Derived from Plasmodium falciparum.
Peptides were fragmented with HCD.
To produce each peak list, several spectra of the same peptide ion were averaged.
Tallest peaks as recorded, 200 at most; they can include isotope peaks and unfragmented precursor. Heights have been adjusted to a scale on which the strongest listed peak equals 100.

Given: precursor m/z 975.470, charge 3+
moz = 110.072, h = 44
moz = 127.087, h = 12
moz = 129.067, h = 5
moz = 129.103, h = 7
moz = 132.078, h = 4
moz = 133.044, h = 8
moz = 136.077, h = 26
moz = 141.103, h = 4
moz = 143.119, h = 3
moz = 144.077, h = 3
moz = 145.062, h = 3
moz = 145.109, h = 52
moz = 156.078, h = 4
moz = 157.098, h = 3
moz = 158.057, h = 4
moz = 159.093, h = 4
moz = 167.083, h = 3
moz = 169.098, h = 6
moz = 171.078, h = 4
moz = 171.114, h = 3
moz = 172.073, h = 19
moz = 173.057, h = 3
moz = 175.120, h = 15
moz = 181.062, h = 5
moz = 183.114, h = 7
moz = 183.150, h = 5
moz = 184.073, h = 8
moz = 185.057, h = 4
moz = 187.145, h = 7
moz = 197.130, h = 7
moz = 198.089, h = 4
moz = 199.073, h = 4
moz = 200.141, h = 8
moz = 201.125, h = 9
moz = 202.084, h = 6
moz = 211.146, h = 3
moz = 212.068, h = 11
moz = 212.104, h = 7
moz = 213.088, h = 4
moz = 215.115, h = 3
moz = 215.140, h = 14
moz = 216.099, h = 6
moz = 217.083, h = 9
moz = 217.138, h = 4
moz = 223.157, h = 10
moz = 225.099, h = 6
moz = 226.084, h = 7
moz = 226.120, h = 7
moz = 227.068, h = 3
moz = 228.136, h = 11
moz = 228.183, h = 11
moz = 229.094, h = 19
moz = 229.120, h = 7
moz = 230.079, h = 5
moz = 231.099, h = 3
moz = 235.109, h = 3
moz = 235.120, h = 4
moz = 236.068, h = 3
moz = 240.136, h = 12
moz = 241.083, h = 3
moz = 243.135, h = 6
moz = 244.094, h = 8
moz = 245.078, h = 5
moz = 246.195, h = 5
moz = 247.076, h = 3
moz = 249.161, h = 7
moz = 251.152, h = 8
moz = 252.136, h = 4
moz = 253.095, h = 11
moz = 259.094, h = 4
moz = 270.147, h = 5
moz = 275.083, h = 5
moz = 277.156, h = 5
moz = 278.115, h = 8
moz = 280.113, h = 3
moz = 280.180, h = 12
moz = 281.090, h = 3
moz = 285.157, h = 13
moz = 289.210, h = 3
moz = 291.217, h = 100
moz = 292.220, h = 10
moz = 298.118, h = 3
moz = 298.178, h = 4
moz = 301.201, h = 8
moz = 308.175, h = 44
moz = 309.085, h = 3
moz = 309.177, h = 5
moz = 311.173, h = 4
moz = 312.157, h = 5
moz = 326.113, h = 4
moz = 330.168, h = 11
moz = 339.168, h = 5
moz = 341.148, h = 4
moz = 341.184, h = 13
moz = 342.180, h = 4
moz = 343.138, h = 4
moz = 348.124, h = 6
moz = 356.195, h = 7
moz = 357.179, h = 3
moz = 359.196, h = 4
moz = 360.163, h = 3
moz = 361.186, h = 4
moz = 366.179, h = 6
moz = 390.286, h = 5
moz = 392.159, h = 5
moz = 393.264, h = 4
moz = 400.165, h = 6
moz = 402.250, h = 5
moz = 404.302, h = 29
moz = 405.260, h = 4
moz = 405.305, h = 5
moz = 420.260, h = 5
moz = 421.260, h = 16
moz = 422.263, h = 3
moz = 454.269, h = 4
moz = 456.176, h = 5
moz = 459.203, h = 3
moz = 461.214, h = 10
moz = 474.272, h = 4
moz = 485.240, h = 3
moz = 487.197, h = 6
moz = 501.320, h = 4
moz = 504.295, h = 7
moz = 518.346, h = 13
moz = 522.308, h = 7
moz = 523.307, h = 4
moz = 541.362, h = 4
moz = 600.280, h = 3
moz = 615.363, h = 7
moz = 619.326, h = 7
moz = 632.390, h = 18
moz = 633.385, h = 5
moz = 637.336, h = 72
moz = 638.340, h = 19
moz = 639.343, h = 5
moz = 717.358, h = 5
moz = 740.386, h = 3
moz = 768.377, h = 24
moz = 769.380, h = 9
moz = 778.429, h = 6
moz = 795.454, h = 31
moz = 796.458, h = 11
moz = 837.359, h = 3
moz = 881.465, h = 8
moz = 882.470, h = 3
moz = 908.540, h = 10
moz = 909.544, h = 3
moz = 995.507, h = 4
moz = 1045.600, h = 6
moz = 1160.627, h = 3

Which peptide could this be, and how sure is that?
  (itraq4)-YITDMLNNNC(cam)FSFDHIYNNIK(itraq4) - 99%

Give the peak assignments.
y1 291.217, y2 404.302, y3 518.346, y4 632.390, y5 795.454, y6 908.540, y7 1045.600, y8 1160.627, b1 308.175, b2 421.260, b3 522.308, b4 637.336, b5 768.377, b6 881.465, b7 995.507, y3-NH3 501.320, y4-NH3 615.363, y5-NH3 778.429, b3-H2O 504.295, b4-H2O 619.326, a1 280.180, a2 393.264, a5 740.386, int IT-CO 187.145, int IT-H2O 197.130, int TD-H2O 199.073, int LN-CO 200.141, int IT 215.140, int TD 217.083, int HI-CO 223.157, int DH-CO 225.099, int LN 228.136, int NN 229.094, int FS 235.109, int DM 247.076, int IY-CO 249.161, int HI 251.152, int DH 253.095, int NC(cam) 275.083, int IY 277.156, int YN 278.115, int ITD-H2O 312.157, int ITD 330.168, int LNN 342.180, int NNN 343.138, int TDM 348.124, int DML 360.163, int DHI 366.179, int YNN 392.159, int FDH 400.165, int ITDM 461.214, int SFDH 487.197, H immonium 110.072, C(cam) immonium 133.044, Y immonium 136.077, intact tag 145.109, y1 isotope 292.220, b1 isotope 309.177, y2 isotope 405.305, b2 isotope 422.263, b3 isotope 523.307, y4 isotope 633.385, b4 isotope 638.340, b4 2nd isotope 639.343, b5 isotope 769.380, y5 isotope 796.458, b6 isotope 882.470, y6 isotope 909.544

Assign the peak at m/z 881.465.
The identity of the m/z 881.465 peak is b6: the first 6 residues (YITDML), charge 1+.

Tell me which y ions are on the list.
y1, y2, y3, y4, y5, y6, y7 and y8.

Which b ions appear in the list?
b1, b2, b3, b4, b5, b6 and b7.